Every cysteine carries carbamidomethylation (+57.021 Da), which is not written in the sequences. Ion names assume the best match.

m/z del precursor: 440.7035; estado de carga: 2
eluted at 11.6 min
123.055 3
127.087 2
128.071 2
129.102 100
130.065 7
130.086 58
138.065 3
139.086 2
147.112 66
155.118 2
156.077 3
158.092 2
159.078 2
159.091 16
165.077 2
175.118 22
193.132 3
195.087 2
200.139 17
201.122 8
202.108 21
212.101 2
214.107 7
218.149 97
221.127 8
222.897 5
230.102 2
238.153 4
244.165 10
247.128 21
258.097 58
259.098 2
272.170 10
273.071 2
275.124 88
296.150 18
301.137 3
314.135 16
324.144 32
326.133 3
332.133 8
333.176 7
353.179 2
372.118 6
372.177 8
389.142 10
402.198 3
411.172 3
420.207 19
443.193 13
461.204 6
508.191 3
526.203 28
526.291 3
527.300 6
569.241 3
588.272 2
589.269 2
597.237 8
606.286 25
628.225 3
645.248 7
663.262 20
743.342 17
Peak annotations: 147.112 y1, 218.149 y2, 333.176 y3, 420.207 y4, 606.286 y5, 743.342 y6, 372.177 y6++, 275.124 b2, 461.204 b3, 663.262 b5, 332.133 b5++, 129.102 y1-H2O, 130.086 y1-NH3, 200.139 y2-H2O, 201.122 y2-NH3, 402.198 y4-H2O, 588.272 y5-H2O, 443.193 b3-H2O, 645.248 b5-H2O, 247.128 a2, 296.150 internal-HW-CO, 324.144 internal-HW, 389.142 internal-WSD, 526.203 internal-HWSD, 159.091 imm. W
Best candidate: HHWSDAK
Match probability: 0.99
Modified residues: none
Theoretical neutral mass: 879.3987 Da
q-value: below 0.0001
Protein: DnaJ heat shock protein family (Hsp40) member C13 (Dnajc13, D4AFX7)
Location: 119-125
Neutral mass: 879.392 Da
Order not shown by the fragments: none

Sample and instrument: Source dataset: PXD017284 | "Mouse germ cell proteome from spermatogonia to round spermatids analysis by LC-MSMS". The sample was obtained from Mus musculus. Conditions of this sample: material: male germ cells; fraction: fraction 1. The peptides come from proteins digested with trypsin. Instrument: Q Exactive HF (fragmentation by HCD).